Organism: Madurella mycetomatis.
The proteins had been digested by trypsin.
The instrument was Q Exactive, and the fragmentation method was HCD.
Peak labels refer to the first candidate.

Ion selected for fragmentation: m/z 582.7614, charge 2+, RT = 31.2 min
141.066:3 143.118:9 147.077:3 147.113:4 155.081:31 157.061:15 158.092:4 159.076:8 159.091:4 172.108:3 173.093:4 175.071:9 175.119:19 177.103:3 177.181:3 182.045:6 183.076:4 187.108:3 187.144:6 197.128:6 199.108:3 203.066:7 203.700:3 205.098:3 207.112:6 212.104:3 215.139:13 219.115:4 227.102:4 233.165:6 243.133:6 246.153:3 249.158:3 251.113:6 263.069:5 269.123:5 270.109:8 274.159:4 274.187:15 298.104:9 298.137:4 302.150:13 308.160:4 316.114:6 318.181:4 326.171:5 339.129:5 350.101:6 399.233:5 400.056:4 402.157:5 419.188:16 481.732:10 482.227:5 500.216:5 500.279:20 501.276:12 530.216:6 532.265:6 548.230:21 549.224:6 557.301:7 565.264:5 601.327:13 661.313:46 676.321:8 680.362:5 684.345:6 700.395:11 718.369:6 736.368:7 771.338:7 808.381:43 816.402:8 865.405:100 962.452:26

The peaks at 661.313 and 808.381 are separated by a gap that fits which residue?
Subtraction gives 147.068, which matches the residue mass of phenylalanine (F) (147.068).

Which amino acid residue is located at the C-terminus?
E (glutamate).

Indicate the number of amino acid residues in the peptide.
A total of 10 residues.

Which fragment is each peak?
mz,ion
865.405,y7+
661.313,y5+
808.381,y6+
155.081,PG internal
962.452,y8+
548.230,y4+
419.188,y3+
302.150,PGF internal
215.139,LE-CO internal
481.732,y8++
175.071,a2+
270.109,DPG internal
203.066,b2+
530.216,y4-H2O+
243.133,LE internal
339.129,b4-H2O+
402.157,y3-NH3+
399.233,LER internal
318.181,GFL internal
205.098,GF internal
177.103,GF-CO internal

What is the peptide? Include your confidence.
SDPGFLERDE
Conf.: 0.99

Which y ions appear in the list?
y3, y4, y5, y6, y7 and y8.

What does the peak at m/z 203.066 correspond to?
Peak at m/z 203.066, assigned b2+: the first 2 residues (SD), charge 1+.

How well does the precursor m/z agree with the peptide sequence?
Compared with the calculated m/z (582.7620), the error amounts to -1.1 ppm.

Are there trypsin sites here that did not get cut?
The chain stayed uncut after R8, which makes 1.